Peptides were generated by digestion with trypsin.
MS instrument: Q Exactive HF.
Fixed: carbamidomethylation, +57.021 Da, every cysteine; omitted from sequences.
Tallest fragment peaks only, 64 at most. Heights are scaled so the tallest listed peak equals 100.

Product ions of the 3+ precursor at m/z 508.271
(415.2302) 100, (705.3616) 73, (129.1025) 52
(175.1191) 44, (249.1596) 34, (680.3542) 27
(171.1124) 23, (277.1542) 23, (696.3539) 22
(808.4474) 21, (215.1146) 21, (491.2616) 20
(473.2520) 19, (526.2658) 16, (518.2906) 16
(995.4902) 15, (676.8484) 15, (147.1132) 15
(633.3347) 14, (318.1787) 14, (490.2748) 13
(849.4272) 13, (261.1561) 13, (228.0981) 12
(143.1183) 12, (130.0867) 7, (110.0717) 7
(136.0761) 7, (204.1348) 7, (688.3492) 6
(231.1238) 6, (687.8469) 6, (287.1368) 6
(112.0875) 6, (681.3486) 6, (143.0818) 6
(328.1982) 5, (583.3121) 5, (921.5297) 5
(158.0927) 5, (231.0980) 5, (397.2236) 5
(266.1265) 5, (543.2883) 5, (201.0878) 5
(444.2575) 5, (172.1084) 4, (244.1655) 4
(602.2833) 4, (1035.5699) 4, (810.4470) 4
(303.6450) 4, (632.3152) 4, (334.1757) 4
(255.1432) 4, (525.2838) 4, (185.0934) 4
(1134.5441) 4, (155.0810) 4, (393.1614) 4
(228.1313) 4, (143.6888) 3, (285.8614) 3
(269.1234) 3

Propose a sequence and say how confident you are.
IGSTENLKHQPGGGK (firm, 99%)

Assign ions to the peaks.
{"imm(H)": 110.0717, "y1-18": 129.1025, "y1-17": 130.0867, "a2": 143.1183, "y1": 147.1132, "int(PG)": 155.0810, "b2": 171.1124, "y2": 204.1348, "int(TE)": 231.0980, "y3": 261.1561, "int(HQ)": 266.1265, "int(PGGG)": 269.1234, "y4": 318.1787, "y5": 415.2302, "y10^2": 518.2906, "y6-17": 526.2658, "y6": 543.2883, "b6": 602.2833, "y12^2": 633.3347, "y13^2": 676.8484, "y7": 680.3542, "y14-18^2": 696.3539, "y14^2": 705.3616, "y8": 808.4474, "y9": 921.5297, "y10": 1035.5699}

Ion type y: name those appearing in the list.
y1, y2, y3, y4, y5, y6, y7, y8, y9, y10, y12, y13 and y14.

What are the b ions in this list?
b2 and b6.

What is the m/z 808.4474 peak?
m/z 808.4474 = y8; the last 8 residues (KHQPGGGK), charge 1+.